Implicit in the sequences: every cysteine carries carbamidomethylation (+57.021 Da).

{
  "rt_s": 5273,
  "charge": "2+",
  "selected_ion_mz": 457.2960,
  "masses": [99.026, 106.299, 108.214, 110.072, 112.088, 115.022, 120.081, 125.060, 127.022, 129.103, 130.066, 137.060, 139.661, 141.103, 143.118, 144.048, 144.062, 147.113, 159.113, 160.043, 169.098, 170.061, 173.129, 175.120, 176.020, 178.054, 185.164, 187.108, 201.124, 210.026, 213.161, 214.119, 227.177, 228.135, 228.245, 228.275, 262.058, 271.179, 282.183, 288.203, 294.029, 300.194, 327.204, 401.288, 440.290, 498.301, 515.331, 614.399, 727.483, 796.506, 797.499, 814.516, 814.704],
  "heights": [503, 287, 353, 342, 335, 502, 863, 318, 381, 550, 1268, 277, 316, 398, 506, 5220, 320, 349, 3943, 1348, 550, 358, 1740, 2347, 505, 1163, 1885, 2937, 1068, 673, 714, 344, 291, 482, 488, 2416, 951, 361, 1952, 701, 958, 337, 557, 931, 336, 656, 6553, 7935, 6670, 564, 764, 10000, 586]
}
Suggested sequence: VSLVNLIR
Est. probability: 99%
Molecular formula: C41H76N12O11; Calculated monoisotopic mass: 912.5757 Da; Precursor mass error: +2.0 ppm; Intensity explained: 70%; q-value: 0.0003; Order taken from the database: none
Peak labels: {"175.120": "y(1)", "288.203": "y(2)", "401.288": "y(3)", "515.331": "y(4)", "614.399": "y(5)", "727.483": "y(6)", "814.516": "y(7)", "187.108": "b(2)", "300.194": "b(3)", "271.179": "y(2)-17", "498.301": "y(4)-17", "796.506": "y(7)-18", "169.098": "b(2)-18", "282.183": "b(3)-18", "159.113": "a(2)", "173.129": "int SL-28", "185.164": "int LV-28", "201.124": "int SL", "213.161": "int LV", "214.119": "int VN", "227.177": "int LI", "228.135": "int NL", "327.204": "int LVN", "440.290": "int LVNL", "112.088": "R-17 immonium"}

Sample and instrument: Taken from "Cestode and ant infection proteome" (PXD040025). Species: Temnothorax nylanderi. The proteins were cleaved with trypsin. Measured on Q Exactive HF (HCD).